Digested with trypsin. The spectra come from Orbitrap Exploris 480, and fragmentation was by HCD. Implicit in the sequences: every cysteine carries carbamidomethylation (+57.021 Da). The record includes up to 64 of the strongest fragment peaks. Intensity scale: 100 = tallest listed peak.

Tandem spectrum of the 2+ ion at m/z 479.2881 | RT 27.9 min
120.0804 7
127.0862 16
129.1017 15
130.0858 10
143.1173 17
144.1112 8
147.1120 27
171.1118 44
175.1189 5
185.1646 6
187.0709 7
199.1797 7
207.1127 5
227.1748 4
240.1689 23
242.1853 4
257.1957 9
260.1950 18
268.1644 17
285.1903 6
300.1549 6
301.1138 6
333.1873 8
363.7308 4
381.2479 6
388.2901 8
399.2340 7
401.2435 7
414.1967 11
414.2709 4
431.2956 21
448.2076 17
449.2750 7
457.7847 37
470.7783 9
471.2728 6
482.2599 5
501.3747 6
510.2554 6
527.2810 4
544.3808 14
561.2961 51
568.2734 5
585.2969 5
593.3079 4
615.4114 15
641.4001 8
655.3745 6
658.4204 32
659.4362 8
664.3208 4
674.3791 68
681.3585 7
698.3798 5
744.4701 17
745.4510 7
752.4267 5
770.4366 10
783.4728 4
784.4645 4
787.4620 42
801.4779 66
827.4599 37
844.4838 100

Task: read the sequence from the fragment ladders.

Precursor (2+) at m/z 479.2881: neutral mass 956.562 Da.

y series, reading in from the C-terminus, initial value water plus a proton (19.018):
y1 147.1120: +128.0942 = K
y2 260.1950: +113.0830 = L/I
y3 431.2956: +171.1006 = K(+43.01)
y4 544.3808: +113.0852 = L/I
y5 658.4204: +114.0396 = N
y6 787.4620: +129.0416 = E
y7 844.4838: +57.0218 = G
Spacing between the final y ion and MH+: 113.09 = L/I

The b series goes from the N-terminus, and its starting value is a proton (1.007):
b2 171.1118: +170.1045 = a gap that may be A + V, or G + L/I (this step gives no order)
b3 300.1549: +129.0431 = E
b4 414.1967: +114.0418 = N
b5 527.2810: +113.0843 = L/I
b6 698.3798: +171.0988 = K(+43.01)
Gap between the last b ion and the whole peptide (MH+, less water): 241.18 = a gap that may be K + L/I (this step gives no order)

The match is LGENLK(carb)IK (calculated mass 956.565 Da). Telling L from I takes more than these masses.

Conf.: 90%
Annotation: y1-H2O (129.1017), y1-NH3 (130.0858), a2 (143.1173), y1 (147.1120), b2 (171.1118), int. GE (187.0709), y2-H2O (242.1853), int. LK(carb)-CO (257.1957), y2 (260.1950), int. LK(carb) (285.1903), b3 (300.1549), int. GEN (301.1138), int. NLK(carb) (399.2340), b4 (414.1967), y3-NH3 (414.2709), y3 (431.2956), precursor-NH3++ (470.7783), b5-NH3 (510.2554), b5 (527.2810), y4 (544.3808), y5-NH3 (641.4001), y5 (658.4204), b6-NH3 (681.3585), b6 (698.3798), y6-NH3 (770.4366), y6 (787.4620), y7-NH3 (827.4599), y7 (844.4838)